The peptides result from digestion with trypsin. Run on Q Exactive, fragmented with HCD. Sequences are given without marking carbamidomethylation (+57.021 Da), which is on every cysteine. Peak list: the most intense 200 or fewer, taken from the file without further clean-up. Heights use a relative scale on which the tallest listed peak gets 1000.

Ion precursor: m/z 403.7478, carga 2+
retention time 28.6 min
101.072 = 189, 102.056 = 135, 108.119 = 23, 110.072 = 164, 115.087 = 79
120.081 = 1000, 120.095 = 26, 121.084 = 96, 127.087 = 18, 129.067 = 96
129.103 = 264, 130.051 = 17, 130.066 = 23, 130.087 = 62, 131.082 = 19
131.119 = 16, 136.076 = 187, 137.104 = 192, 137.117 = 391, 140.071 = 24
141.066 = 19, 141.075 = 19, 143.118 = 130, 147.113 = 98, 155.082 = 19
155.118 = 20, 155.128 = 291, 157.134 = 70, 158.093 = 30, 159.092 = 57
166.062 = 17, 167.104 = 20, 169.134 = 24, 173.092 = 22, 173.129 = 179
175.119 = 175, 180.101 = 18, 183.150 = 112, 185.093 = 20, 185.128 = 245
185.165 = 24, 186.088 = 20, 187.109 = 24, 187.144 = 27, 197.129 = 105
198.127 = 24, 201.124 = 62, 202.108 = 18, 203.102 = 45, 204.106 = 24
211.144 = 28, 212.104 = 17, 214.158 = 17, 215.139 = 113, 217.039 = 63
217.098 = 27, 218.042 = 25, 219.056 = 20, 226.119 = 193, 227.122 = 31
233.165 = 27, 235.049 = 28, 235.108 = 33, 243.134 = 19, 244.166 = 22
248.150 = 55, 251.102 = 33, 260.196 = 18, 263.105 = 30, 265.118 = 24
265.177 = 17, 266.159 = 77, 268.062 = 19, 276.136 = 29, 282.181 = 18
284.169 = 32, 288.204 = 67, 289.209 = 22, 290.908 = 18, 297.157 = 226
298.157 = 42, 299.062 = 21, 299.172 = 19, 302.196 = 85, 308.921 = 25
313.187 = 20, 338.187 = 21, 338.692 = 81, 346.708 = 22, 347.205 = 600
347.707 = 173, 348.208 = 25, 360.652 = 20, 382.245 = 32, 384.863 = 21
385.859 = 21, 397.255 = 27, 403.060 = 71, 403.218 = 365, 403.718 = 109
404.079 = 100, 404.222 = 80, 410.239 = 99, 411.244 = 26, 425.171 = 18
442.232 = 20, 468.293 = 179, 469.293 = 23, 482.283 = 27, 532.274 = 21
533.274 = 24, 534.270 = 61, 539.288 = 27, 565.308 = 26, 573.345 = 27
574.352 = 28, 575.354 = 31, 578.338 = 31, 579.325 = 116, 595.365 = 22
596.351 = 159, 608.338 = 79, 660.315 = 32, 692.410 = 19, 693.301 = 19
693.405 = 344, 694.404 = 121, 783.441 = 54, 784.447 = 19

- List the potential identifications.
  IPQALEK(+8)
P(correct): 0.99

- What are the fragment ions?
  155.128: y(1) | 284.169: y(2) | 397.255: y(3) | 468.293: y(4) | 596.351: y(5) | 693.405: y(6) | 347.205: y(6)(2+) | 211.144: b(2) | 410.239: b(4) | 137.117: y(1)-H2O | 266.159: y(2)-H2O | 578.338: y(5)-H2O | 579.325: y(5)-NH3 | 338.692: y(6)-NH3(2+) | 183.150: a(2) | 382.245: a(4) | 297.157: internal PQA | 313.187: internal QAL | 442.232: internal QALE | 539.288: internal PQALE | 101.072: immonium Q | 102.056: immonium E | 298.157: internal PQA+i | 347.707: y(6)(2+)+i | 348.208: y(6)(2+)+2i | 411.244: b(4)+i | 469.293: y(4)+i | 694.404: y(6)+i

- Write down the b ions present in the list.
  b2 and b4.

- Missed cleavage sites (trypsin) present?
  No.

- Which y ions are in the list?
  y1, y2, y3, y4, y5 and y6.

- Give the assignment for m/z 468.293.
  m/z 468.293, ion y(4), the last 4 residues (ALEK), charge 1+.